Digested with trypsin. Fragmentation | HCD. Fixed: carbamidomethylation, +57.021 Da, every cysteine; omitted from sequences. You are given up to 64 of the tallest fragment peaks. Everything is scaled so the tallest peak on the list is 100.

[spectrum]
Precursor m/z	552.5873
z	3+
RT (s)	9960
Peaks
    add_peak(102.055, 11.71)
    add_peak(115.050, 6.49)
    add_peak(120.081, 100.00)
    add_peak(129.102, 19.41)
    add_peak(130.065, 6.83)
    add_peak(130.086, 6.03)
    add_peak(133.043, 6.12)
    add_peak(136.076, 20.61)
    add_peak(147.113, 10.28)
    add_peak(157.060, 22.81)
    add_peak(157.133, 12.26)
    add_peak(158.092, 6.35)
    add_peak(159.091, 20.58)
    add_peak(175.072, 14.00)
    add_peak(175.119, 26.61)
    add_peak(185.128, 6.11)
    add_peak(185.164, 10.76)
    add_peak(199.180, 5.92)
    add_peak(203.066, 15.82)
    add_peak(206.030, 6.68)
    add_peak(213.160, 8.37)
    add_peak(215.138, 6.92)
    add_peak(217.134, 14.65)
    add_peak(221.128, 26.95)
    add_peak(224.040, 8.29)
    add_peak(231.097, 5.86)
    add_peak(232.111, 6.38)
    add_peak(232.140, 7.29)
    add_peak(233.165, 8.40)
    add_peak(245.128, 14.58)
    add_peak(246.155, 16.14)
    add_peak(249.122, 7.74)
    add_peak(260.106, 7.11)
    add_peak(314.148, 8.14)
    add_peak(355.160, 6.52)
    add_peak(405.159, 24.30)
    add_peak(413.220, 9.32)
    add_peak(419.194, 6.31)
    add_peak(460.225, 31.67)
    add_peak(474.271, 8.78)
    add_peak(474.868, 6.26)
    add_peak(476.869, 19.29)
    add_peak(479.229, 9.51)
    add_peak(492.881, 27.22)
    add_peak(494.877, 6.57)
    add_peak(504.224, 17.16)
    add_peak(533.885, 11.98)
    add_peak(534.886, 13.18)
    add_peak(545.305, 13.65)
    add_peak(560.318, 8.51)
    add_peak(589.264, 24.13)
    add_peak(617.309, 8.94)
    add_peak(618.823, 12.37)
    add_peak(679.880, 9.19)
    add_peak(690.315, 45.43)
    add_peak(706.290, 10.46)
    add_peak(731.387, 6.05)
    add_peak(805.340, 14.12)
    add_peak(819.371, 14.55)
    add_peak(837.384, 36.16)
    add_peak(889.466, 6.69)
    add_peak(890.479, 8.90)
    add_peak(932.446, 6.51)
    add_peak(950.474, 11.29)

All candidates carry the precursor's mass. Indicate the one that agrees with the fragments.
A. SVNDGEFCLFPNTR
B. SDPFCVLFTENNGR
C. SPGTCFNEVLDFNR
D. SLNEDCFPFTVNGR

Option B: SDPFCVLFTENNGR.

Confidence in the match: 0.99
Interpreted peaks: 102.06: imm E, 120.08: imm F, 133.04: imm C(cam), 158.09: y1-NH3, 175.07: a2, 175.12: y1, 203.07: b2, 232.14: y2, 405.16: PFC internal, 419.19: y7++, 460.23: y4, 504.22: PFCV internal, 589.26: y5, 617.31: PFCVL internal, 690.32: y6, 706.29: b6, 819.37: b7, 837.38: y7, 950.47: y8